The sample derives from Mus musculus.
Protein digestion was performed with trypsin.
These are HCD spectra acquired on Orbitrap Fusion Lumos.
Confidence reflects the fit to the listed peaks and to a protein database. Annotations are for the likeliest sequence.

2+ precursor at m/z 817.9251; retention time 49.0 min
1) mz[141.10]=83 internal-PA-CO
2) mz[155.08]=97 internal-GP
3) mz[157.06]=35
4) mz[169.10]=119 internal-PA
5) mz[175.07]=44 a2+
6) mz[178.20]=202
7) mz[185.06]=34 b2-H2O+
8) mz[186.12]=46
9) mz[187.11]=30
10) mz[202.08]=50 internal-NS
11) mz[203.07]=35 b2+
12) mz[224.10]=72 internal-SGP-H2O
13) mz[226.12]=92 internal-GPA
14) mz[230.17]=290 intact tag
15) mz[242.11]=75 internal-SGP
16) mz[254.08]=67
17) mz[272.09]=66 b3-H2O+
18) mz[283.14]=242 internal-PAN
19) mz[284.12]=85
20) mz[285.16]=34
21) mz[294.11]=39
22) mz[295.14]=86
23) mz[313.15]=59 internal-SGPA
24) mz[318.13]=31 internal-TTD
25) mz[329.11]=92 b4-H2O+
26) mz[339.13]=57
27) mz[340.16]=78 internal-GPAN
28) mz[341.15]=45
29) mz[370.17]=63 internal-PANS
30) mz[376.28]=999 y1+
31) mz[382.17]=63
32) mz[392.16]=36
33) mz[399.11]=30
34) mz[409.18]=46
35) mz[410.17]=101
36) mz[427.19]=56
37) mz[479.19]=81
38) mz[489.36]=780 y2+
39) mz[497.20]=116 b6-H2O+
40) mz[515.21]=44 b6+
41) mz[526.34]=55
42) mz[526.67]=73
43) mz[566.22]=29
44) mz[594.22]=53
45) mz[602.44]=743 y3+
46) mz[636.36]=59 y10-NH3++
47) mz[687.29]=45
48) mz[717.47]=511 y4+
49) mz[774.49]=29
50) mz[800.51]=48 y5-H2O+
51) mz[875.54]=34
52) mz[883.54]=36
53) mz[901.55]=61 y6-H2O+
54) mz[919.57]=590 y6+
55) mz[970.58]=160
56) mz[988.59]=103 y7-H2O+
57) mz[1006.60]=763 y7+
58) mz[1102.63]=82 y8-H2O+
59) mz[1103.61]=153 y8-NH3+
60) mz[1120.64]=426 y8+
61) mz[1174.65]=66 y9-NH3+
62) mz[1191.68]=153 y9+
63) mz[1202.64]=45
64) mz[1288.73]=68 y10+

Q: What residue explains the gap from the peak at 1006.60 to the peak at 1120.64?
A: Between the peaks lies a gap of 114.04, matching asparagine (N), for which the residue mass is 114.04.

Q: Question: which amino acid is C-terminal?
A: K = lysine.

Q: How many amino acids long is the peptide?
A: Residue count: 14.

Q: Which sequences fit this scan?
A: DSSGPANSTTDLLK(tmt) - high